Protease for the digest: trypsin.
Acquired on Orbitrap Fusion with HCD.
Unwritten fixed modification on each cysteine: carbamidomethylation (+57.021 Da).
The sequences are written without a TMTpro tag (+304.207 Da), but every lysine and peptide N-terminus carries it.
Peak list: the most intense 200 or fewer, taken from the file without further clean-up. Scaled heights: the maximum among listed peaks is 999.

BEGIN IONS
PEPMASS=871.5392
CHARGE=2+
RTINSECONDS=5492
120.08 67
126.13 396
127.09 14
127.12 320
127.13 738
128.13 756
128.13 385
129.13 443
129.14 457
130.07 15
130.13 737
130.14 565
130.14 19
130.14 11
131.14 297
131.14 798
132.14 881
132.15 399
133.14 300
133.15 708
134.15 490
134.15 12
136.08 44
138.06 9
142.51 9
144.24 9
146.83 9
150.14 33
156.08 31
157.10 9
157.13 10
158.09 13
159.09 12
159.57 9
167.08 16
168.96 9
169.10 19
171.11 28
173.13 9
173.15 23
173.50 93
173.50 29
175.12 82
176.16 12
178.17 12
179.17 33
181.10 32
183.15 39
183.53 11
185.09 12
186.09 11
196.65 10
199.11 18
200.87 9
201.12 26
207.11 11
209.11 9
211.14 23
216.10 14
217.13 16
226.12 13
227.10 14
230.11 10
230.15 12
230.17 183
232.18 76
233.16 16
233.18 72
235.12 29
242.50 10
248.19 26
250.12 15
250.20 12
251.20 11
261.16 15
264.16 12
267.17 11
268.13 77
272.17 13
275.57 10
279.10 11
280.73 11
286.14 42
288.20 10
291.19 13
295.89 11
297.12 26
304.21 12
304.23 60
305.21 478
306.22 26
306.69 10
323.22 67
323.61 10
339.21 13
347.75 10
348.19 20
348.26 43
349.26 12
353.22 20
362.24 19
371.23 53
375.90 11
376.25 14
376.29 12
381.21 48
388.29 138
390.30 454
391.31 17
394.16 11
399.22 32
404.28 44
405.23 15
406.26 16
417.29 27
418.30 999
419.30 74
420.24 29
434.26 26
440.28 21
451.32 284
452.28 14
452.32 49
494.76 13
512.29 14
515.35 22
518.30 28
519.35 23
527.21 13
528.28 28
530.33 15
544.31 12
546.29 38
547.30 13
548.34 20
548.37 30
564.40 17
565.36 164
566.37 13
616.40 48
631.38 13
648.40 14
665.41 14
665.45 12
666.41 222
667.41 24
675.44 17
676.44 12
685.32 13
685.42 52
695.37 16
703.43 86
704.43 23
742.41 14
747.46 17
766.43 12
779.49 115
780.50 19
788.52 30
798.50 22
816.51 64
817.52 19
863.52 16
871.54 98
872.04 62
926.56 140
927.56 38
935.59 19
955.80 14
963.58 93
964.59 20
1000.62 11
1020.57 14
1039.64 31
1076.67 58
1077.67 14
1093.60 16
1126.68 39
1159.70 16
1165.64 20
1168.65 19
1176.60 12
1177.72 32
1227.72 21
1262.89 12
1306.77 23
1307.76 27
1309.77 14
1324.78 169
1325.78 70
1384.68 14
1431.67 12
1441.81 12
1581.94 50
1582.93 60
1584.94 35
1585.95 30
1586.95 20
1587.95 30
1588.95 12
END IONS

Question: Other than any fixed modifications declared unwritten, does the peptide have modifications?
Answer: No modification to report.

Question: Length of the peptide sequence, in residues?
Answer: Length: 11 residues.

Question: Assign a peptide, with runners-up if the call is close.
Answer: IFTLPSVTAGK, 95%

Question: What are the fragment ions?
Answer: y1 = 451.32, y8 = 1076.67, y9 = 1177.72, y10 = 1324.78, b1 = 418.30, b2 = 565.36, b3 = 666.41, b4 = 779.49, b6 = 963.58, y8-NH3^2 = 530.33, y9-H2O = 1159.70, y10-H2O = 1306.77, y10-NH3 = 1307.76, b3-H2O = 648.40, a1 = 390.30, a6 = 935.59, precursor^2 = 871.54, int PS-CO = 157.10, int PS-H2O = 167.08, int VT-CO = 173.13, int LP-CO = 183.15, int PS = 185.09, int VT = 201.12, int LP = 211.14, int TAG = 230.11, int TLPS = 399.22, imm(F) = 120.08, tag ion = 305.21, tag reporter = 126.13, tag reporter = 127.12, tag reporter = 127.13, tag reporter = 128.13, tag reporter = 128.13, tag reporter = 129.13, tag reporter = 129.14, tag reporter = 130.13, tag reporter = 130.14, tag reporter = 130.14, tag reporter = 130.14, tag reporter = 131.14, tag reporter = 131.14, tag reporter = 132.14, tag reporter = 132.15, tag reporter = 133.14, tag reporter = 133.15, tag reporter = 134.15, tag reporter = 134.15, tag ion isotope = 306.22, a1 isotope = 391.31, b1 isotope = 419.30, y1 isotope = 452.32, b2 isotope = 566.37, b3 isotope = 667.41, b4 isotope = 780.50, precursor^2 isotope = 872.04, b6 isotope = 964.59, y8 isotope = 1077.67, y10 isotope = 1325.78

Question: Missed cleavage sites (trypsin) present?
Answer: The peptide contains none.

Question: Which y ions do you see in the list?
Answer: y1, y8, y9 and y10.